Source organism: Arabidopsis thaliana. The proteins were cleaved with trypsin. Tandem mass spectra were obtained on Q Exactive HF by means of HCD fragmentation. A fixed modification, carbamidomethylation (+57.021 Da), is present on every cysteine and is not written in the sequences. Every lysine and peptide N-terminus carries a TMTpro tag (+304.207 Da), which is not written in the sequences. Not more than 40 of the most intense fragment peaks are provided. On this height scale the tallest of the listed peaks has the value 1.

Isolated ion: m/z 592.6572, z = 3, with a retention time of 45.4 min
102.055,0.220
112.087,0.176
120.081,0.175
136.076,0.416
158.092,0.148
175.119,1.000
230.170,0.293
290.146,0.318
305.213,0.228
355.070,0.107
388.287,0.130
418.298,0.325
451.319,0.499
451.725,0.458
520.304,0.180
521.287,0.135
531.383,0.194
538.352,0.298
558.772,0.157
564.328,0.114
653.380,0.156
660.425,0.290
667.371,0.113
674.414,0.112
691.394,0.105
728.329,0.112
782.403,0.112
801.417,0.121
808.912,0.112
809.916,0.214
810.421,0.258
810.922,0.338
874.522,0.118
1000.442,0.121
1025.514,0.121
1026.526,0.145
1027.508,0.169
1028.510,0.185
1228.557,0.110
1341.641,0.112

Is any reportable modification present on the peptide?
The answer is no.

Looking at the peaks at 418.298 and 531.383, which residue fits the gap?
They sit 113.085 apart, and that matches leucine or isoleucine (L/I) (residue mass 113.084).

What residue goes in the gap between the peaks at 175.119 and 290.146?
Peak-to-peak difference 115.027; matches aspartate (D), residue mass 115.027.

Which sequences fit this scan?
{"IIEVDNNVREDR": "confident, 99%"}

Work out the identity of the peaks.
175.119: y1
290.146: y2
451.725: y7^2
558.772: y9^2
418.298: b1
531.383: b2
660.425: b3
874.522: b5
158.092: y1-NH3
1000.442: y8-NH3
1228.557: y10-NH3
1341.641: y11-NH3
102.055: imm. E
112.087: imm. R-NH3
305.213: cleaved tag

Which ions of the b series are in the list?
b1, b2, b3 and b5.